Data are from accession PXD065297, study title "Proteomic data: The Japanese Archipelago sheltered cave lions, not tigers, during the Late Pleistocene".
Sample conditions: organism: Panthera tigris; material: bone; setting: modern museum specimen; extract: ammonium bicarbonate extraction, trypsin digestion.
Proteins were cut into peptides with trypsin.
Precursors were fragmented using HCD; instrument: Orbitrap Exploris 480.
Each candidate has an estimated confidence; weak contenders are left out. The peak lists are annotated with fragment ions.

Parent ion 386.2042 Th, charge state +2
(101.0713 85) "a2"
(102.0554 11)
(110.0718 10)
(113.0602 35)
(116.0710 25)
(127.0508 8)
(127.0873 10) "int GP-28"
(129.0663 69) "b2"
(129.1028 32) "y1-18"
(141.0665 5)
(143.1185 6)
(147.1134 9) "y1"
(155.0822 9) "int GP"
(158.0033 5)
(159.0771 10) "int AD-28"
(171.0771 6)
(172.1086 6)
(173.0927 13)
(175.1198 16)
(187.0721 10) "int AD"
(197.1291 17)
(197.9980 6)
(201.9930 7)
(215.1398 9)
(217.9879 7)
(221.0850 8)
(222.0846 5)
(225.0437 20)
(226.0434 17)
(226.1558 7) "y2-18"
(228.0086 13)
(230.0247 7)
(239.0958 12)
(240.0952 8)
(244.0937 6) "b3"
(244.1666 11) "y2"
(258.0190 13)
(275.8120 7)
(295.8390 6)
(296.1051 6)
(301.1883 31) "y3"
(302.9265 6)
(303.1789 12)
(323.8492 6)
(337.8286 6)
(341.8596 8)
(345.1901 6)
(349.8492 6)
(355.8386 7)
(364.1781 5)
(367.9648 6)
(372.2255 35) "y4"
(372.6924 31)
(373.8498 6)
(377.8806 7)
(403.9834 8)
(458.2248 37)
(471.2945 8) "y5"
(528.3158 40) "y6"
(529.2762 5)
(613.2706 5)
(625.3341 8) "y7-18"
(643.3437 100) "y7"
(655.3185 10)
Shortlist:
#1 GADGVAGPK: high
Formula: C32H54N10O12
Monoisotopic mass: 770.3923 Da
Intensity explained: 50%
Bonds covered: 7 of 8
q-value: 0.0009
Measured neutral mass: 770.394 Da
Peptide ends: one end was not made by the enzyme
Stretches of unproven order: G1-A2